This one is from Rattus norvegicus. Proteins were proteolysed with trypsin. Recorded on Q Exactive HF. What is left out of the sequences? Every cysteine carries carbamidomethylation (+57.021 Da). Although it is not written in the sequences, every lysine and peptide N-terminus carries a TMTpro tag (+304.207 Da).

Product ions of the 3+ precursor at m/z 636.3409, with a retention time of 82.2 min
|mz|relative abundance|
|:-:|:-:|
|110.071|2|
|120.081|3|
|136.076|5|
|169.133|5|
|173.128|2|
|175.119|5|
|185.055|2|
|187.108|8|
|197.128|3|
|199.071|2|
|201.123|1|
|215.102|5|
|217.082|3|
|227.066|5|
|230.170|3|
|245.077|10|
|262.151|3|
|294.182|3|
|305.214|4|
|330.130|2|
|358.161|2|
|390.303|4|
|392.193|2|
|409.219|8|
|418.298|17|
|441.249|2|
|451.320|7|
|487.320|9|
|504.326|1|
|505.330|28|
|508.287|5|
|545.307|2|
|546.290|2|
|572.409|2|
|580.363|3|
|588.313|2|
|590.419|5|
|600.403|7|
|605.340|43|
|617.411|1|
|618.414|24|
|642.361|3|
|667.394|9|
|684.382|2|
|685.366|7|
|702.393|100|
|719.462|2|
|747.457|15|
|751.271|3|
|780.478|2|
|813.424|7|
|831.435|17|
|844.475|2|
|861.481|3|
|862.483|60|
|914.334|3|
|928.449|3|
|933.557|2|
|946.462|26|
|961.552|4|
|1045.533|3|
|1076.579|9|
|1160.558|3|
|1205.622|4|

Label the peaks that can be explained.
120.081 -> imm. F; 169.133 -> internal PV-CO; 173.128 -> internal SI-CO; 175.119 -> y1; 187.108 -> internal DV-CO; 197.128 -> internal PV; 201.123 -> internal SI; 215.102 -> internal DV; 217.082 -> internal ED-CO; 227.066 -> internal ED-H2O; 245.077 -> internal ED; 262.151 -> y2; 294.182 -> internal PPV; 305.214 -> whole tag; 330.130 -> internal DVD; 358.161 -> internal IED; 390.303 -> a1; 392.193 -> y3-NH3; 409.219 -> y3; 418.298 -> b1; 441.249 -> internal PPVF; 487.320 -> b2-H2O; 505.330 -> b2; 508.287 -> y4; 588.313 -> y5-NH3; 590.419 -> a3; 600.403 -> b3-H2O; 605.340 -> y5; 618.414 -> b3; 684.382 -> y6-H2O; 685.366 -> y6-NH3; 702.393 -> y6; 719.462 -> a4; 747.457 -> b4; 813.424 -> y7-H2O; 831.435 -> y7; 844.475 -> b5-H2O; 862.483 -> b5; 928.449 -> y8-H2O; 933.557 -> a6; 946.462 -> y8; 961.552 -> b6; 1045.533 -> y9; 1076.579 -> b7; 1160.558 -> y10; 1205.622 -> b8

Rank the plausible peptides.
ISIEDVDEPPVFSR
Posterior probability: 99%

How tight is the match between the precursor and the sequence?
Since the calculated m/z is 636.3409, the error works out to 0.0 ppm.

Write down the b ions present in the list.
b1, b2, b3, b4, b5, b6, b7 and b8.

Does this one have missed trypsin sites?
No.